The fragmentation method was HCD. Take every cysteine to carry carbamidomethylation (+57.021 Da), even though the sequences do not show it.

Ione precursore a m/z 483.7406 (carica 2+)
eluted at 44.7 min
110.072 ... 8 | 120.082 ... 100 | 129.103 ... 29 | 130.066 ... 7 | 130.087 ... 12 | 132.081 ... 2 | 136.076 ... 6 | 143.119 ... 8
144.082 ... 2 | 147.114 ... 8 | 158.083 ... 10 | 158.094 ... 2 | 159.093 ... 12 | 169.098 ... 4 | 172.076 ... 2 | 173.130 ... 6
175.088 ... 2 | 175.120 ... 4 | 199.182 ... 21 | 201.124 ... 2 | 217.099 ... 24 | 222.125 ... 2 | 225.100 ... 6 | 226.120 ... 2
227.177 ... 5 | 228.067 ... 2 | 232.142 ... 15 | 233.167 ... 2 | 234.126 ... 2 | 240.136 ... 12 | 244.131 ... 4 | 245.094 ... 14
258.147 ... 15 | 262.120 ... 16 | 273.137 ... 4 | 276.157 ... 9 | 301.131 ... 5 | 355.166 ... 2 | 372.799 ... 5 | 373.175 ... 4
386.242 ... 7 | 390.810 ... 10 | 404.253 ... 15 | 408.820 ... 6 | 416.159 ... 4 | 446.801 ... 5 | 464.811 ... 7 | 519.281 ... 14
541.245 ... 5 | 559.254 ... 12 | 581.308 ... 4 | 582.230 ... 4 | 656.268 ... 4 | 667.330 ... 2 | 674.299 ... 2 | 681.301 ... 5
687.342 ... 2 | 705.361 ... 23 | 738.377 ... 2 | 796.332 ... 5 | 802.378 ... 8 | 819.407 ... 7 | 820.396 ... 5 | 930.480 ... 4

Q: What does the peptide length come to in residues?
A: 7 residues long.

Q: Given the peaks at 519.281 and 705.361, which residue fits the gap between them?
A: Subtraction gives 186.080, which matches the residue mass of tryptophan (W) (186.079).

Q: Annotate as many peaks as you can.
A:
  120.082 imm. F
  129.103 y1-H2O
  130.087 y1-NH3
  147.114 y1
  159.093 imm. W
  234.126 a2
  244.131 internal-DK
  245.094 b2-NH3
  258.147 y2-H2O
  262.120 b2
  273.137 internal-NW-CO
  276.157 y2
  301.131 internal-NW
  355.166 internal-DKE-H2O
  373.175 internal-DKE
  386.242 y3-H2O
  404.253 y3
  416.159 internal-NWD
  519.281 y4
  559.254 internal-WDKE
  674.299 b5-NH3
  705.361 y5
  802.378 y6-NH3
  819.407 y6

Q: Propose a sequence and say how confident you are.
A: FNWDKEK
ID confidence: very strong
Other possibilities: -

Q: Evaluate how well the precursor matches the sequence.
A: We calculate m/z 483.7376, so the error is +6.2 ppm.

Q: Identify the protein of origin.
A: E3 ubiquitin-protein ligase ARIH1 (ARIH1, Q9Y4X5), residues 138 to 144.